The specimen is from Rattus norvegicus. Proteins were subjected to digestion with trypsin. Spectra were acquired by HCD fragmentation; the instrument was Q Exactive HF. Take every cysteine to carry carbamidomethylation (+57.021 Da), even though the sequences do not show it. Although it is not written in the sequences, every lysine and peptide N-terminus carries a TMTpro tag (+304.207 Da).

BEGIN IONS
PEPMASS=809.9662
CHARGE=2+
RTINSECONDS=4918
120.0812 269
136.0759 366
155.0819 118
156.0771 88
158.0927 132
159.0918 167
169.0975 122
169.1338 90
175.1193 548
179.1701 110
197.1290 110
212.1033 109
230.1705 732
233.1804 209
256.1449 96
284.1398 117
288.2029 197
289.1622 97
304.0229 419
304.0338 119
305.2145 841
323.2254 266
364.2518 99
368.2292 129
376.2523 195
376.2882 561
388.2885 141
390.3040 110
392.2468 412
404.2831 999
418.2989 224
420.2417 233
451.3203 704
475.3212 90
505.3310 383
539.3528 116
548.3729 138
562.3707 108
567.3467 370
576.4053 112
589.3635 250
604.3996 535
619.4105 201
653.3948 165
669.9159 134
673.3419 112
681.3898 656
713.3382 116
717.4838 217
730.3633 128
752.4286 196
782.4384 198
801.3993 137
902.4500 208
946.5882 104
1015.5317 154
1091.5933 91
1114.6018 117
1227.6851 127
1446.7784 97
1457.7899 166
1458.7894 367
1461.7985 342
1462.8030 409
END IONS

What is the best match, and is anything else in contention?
{"SLVITAGPWTNR": "99%"}

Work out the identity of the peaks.
175.1193: y1, 289.1622: y2, 673.3419: y5, 730.3633: y6, 801.3993: y7, 902.4500: y8, 1015.5317: y9, 1114.6018: y10, 1227.6851: y11, 392.2468: b1, 505.3310: b2, 604.3996: b3, 717.4838: b4, 946.5882: b7, 158.0927: y1-NH3, 713.3382: y6-NH3, 364.2518: a1, 576.4053: a3, 159.0918: imm. W, 305.2145: cleaved tag

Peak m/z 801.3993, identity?
m/z 801.3993 = y7; the last 7 residues (AGPWTNR), charge 1+.

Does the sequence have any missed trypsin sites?
Zero missed sites.